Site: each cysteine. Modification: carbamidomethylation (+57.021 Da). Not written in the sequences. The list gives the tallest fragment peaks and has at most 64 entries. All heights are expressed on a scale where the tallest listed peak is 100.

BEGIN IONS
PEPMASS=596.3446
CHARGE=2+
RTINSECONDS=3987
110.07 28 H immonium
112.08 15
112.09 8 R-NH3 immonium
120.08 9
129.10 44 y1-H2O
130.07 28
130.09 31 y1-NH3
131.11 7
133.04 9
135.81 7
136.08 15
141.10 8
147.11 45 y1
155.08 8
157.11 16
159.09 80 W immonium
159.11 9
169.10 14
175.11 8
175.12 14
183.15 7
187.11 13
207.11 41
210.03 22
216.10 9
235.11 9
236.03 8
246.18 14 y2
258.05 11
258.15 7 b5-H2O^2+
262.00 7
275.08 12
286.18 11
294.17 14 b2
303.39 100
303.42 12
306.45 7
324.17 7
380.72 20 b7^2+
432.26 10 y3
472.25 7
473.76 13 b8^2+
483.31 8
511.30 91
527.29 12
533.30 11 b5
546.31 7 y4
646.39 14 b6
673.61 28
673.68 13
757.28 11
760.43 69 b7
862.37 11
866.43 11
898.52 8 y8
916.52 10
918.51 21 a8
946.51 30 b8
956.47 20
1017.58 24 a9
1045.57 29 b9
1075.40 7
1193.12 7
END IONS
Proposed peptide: RHPAAINWVK
ID confidence: 99%
Modifications: none; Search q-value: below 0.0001; Measured neutral mass: 1190.675 Da

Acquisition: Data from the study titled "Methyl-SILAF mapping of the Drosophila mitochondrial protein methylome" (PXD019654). The analysed material came from Drosophila melanogaster. Peptides were generated by digestion with trypsin. Acquired with HCD fragmentation.